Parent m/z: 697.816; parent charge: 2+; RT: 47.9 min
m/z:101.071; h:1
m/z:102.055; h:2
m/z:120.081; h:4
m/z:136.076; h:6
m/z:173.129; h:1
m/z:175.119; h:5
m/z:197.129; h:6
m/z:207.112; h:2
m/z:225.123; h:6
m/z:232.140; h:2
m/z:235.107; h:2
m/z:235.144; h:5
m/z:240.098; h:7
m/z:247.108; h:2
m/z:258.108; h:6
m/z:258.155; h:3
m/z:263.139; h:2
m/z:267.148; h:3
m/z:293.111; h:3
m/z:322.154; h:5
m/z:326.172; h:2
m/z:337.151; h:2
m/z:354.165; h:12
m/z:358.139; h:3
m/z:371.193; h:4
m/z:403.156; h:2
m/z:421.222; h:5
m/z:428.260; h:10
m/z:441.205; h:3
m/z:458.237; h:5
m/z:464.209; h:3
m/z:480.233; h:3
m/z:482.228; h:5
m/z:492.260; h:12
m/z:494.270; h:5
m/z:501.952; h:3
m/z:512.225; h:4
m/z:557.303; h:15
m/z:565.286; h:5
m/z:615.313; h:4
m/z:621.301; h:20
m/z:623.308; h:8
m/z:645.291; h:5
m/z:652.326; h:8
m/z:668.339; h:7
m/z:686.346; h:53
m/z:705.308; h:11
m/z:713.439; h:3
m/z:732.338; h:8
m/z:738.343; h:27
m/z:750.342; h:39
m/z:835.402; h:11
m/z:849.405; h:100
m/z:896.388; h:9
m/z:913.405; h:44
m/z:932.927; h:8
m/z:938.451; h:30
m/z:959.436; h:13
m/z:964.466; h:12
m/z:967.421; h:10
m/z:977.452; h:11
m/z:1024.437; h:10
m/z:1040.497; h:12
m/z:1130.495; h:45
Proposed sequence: [Gln->pyro-Glu]-QLEQYEEAVM[Oxidation]R
Match confidence: very high, 99%
PTMs: cyclisation to pyroglutamate on the N-terminus and oxidation on M10
Formula: C59H91N15O22S
Intensity explained: 57%
Bonds covered: 9 of 10
From protein: Uncharacterized protein (CHLRE_01g000850v5, A8JD41)
Position in protein: 143-153
Precursor neutral mass: 1393.617 Da
Fragment annotation: 101.07 -> immonium Q | 102.06 -> immonium E | 136.08 -> immonium Y | 175.12 -> y1 | 197.13 -> a2 | 207.11 -> b2-H2O | 225.12 -> b2 | 258.16 -> y2-CH4SO | 322.15 -> y2 | 326.17 -> a3 | 354.17 -> b3 | 371.19 -> int LEQ | 421.22 -> y3 | 428.26 -> y4-CH4SO | 464.21 -> b4-H2O | 482.23 -> b4 | 492.26 -> y4 | 557.30 -> y5-CH4SO | 621.30 -> y5 | 645.29 -> b5 | 686.35 -> y6-CH4SO | 732.34 -> y6-H2O | 750.34 -> y6 | 849.41 -> y7-CH4SO | 896.39 -> y7-NH3 | 913.41 -> y7 | 1024.44 -> y8-NH3

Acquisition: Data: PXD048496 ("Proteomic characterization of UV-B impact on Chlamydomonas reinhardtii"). The sample was obtained from Chlamydomonas reinhardtii. Sample conditions: material: cells, membrane-enriched pellet; treatment: UV-B; time: 16 h; medium: High Salt Medium. The protein sample was treated with trypsin for digestion. Spectra were acquired on Q Exactive HF.